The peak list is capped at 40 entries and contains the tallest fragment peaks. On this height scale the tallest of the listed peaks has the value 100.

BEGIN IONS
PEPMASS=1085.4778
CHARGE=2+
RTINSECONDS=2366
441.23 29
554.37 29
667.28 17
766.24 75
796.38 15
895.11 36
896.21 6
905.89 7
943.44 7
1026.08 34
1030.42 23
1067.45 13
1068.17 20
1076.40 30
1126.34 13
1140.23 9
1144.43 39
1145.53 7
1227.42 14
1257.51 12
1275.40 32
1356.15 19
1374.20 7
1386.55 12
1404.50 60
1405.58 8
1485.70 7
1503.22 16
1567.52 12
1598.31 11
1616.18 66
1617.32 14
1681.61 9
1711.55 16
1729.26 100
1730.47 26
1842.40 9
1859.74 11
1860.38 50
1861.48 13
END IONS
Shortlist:
1. [-17.0265]-QTFENYEMNSFEILMYK (prob. 99%)
Molecular formula: C99H140N20O31S2
Monoisotopic mass: 2168.9435 Da
Error: -1.1 ppm
Matched intensity: 69%
Bond coverage: 13 of 16
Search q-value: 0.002
Protein match: Voltage-gated delayed rectifier potassium channel KCNH1 (KCNH1, O95259)
Residues: 85-101
Organism: Homo sapiens
Annotation:
  441.23 y3
  554.37 y4
  667.28 y5
  766.24 b6
  796.38 y6
  895.11 b7
  896.21 b7 M+1
  905.89 y14 2+
  943.44 y7
  1026.08 b8
  1030.42 y8
  1076.40 precursor-H2O 2+
  1126.34 y9-H2O
  1140.23 b9
  1144.43 y9
  1145.53 y9 M+1
  1227.42 b10
  1257.51 y10-H2O
  1275.40 y10
  1374.20 b11
  1386.55 y11-H2O
  1404.50 y11
  1405.58 y11 M+1
  1485.70 b12-H2O
  1503.22 b12
  1567.52 y12
  1681.61 y13
  1711.55 b14-H2O
  1860.38 b15
  1861.48 b15 M+1

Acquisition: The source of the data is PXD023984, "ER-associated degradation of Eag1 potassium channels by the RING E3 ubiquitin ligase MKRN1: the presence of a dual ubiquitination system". Organism: Homo sapiens. The sample: strain: HEK293T; material: cells; genotype: Eag1 (KCNH1) overexpression; treatment: MG132; dose: 10 µM; time: 6 h; extract: anti-Eag1 immunoprecipitate, SDS-PAGE gel band, in-gel trypsin digest; method: nanoLC-MS/MS, C18, positive mode, data-dependent CID, Orbitrap. Enzyme used for proteolysis: trypsin. Low-resolution MS/MS; allow 0.5 m/z on fragment masses.